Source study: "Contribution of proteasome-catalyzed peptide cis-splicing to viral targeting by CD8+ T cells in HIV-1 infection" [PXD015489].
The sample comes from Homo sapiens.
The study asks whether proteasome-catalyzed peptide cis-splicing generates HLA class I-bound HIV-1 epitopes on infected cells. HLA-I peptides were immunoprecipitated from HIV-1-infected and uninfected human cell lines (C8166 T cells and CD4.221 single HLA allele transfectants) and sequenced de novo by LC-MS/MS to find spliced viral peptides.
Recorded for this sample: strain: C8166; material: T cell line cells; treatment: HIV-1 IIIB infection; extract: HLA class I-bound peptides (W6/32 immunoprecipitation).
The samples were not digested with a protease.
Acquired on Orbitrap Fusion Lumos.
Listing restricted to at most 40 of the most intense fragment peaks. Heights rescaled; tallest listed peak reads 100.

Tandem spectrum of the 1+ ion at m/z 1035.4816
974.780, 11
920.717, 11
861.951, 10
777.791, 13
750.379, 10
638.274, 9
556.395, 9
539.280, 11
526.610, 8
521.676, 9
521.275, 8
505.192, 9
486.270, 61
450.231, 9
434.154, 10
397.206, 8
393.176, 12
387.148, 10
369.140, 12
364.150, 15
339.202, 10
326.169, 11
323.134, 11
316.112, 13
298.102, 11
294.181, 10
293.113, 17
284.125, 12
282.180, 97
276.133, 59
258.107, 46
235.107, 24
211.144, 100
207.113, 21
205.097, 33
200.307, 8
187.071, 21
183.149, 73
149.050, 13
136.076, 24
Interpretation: GEAYEPLAW, probability 95%
Elemental formula: C49H66N10O15
Calculated mass: 1034.4709 Da
Backbone bonds with an ion: 5 of 8
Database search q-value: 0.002
Source protein: Tumor necrosis factor alpha-induced protein 3 (TNFAIP3, P21580)
Protein positions: 440-448
Species: Homo sapiens
Ions assigned:
- Y immonium, 136.076
- b(2), 187.071
- y(1), 205.097
- b(3), 258.107
- y(2), 276.133
- internal PLA, 282.180
- internal EAY, 364.150
- y(4), 486.270